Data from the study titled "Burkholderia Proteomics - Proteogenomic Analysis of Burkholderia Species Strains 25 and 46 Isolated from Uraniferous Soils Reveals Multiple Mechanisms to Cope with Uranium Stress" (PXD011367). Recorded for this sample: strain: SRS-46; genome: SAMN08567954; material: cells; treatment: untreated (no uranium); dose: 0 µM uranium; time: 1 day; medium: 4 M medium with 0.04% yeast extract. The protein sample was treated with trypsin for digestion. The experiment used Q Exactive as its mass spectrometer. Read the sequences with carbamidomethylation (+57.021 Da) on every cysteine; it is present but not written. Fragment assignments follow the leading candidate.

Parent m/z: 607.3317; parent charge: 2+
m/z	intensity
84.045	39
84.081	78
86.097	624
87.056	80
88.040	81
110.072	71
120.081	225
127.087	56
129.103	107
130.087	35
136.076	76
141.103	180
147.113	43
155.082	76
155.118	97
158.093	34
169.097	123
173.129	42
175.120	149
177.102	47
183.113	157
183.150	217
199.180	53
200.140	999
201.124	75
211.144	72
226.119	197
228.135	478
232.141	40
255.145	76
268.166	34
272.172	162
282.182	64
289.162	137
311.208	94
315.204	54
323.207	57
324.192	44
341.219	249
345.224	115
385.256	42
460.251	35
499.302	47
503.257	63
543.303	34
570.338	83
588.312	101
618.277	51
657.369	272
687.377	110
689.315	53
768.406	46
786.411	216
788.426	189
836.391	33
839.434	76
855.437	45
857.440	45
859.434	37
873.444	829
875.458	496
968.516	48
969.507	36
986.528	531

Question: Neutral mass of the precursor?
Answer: Computed: 1212.649 Da. Method: (m/z − 1.00728) × 2.

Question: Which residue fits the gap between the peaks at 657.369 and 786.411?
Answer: Observed 129.042, residue mass 129.043, matched to glutamate (E).

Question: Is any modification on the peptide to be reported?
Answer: No, none.

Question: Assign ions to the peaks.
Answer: 175.120 -> y1+ +R | 272.172 -> y2+ +P | 385.256 -> y3+ +L | 499.302 -> y4+ +N | 570.338 -> y5+ +A | 657.369 -> y6+ +S | 786.411 -> y7+ +E | 873.444 -> y8+ +S | 986.528 -> y9+ +L | 228.135 -> b2+ +NL | 341.219 -> b3+ +L | 158.093 -> y1-NH3+ | 255.145 -> y2-NH3+ | 768.406 -> y7-H2O+ | 855.437 -> y8-H2O+ | 968.516 -> y9-H2O+ | 969.507 -> y9-NH3+ | 323.207 -> b3-H2O+ | 324.192 -> b3-NH3+ | 87.056 -> a1+ | 200.140 -> a2+ | 173.129 -> internal-LS-CO | 183.113 -> internal-LS-H2O | 183.150 -> internal-LP-CO | 201.124 -> internal-LS | 211.144 -> internal-LP | 84.045 -> Imm-E-H2O | 86.097 -> Imm-L/I

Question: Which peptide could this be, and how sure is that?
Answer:
- NLLSESANLPR (prob. 99%)

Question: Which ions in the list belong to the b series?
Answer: b2 and b3.

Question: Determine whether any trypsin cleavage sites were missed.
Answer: The peptide contains none.

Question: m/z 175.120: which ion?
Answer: The signal at m/z 175.120 is annotated y1+: the last residue (R), charge 1+.

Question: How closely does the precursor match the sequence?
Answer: Using the theoretical m/z of 607.3304, one obtains an error of +2.1 ppm.